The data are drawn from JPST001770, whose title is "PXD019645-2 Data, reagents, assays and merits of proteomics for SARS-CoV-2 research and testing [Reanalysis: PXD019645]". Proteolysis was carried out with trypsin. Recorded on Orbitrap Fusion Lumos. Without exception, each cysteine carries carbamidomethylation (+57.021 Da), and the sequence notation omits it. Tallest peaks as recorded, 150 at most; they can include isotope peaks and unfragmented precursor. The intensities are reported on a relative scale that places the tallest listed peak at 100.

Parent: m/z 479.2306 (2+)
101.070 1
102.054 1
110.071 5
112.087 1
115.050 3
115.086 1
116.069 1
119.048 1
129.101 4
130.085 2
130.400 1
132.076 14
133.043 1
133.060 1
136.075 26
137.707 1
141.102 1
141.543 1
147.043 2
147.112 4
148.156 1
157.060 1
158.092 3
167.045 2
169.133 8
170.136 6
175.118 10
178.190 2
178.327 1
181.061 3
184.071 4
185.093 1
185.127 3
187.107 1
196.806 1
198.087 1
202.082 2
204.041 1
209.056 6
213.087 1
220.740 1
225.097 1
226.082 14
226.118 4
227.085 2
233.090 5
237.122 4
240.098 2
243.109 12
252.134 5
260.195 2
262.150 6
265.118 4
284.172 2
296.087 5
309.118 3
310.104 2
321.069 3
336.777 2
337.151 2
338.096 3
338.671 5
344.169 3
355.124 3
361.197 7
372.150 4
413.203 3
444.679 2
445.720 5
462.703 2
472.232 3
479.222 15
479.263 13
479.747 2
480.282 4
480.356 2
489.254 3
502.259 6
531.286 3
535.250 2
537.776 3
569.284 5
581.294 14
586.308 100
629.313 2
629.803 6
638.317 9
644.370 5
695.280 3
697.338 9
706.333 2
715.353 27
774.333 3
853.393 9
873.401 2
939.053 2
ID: NQEPQWR
Chance of being right: 99%
Modified residues: none | Formula: C41H60N14O13 | Monoisotopic mass: 956.4464 Da | Explained intensity: 43% | Observed mass: 956.447 Da | Residues whose order the peaks leave open: N1-Q2
Identified fragments:
- 101.070: Q immonium
- 102.054: E immonium
- 112.087: R-17 immonium
- 158.092: y1-17
- 175.118: y1
- 225.097: b2-18
- 226.082: b2-17
- 226.118: internal-PQ
- 227.085: b2-17 M+1
- 243.109: b2
- 344.169: y2-17
- 355.124: b3-17
- 361.197: y2
- 372.150: b3
- 413.203: y6-18^2
- 472.232: y3-17
- 489.254: y3
- 569.284: y4-17
- 586.308: y4
- 697.338: y5-18
- 715.353: y5